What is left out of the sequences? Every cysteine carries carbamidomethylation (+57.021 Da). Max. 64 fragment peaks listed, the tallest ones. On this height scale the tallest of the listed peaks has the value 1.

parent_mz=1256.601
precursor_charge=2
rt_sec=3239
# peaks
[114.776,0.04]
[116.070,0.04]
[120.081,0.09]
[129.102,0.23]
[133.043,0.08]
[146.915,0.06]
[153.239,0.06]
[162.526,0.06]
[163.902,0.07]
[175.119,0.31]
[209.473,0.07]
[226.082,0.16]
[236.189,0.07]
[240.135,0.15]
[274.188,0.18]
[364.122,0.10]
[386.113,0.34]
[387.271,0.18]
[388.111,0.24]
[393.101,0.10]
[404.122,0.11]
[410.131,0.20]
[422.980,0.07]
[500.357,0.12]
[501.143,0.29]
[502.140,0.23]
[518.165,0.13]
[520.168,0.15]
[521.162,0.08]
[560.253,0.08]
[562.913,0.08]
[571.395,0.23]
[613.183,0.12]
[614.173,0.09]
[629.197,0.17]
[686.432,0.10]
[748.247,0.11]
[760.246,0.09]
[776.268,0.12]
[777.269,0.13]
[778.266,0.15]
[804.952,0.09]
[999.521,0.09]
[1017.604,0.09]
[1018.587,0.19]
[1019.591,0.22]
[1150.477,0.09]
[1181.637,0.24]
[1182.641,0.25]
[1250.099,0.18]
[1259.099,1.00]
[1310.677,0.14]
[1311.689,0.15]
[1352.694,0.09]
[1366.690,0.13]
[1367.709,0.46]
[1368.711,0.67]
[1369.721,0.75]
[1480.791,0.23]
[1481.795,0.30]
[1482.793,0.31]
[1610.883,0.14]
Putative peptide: (pyro)-QNCDQFEKLGEYGFQNALIVR, probability 99%
Bond coverage: 12 of 20; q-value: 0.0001; Species: Bos taurus; Measured neutral mass: 2511.187 Da
Fragment matches: b3 = 386.113, y1 = 175.119, b4 = 501.143, y5 = 571.395, y3 = 387.271, y2 = 274.188, b5 = 629.197, b2 = 226.082, y12 = 1366.690, int(NCDQ) = 518.165, b6 = 776.268, y4 = 500.357, int(CDQ) = 404.122, y9 = 1017.604, imm F = 120.081, imm C(cam) = 133.043

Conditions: Material from Mus musculus was analysed. Sample conditions: material: keratinocytes; genotype: Cre-inducible TurboID-MAP3K1 transgenic. Protease used: trypsin. Precursors were fragmented using HCD; instrument: Orbitrap Eclipse.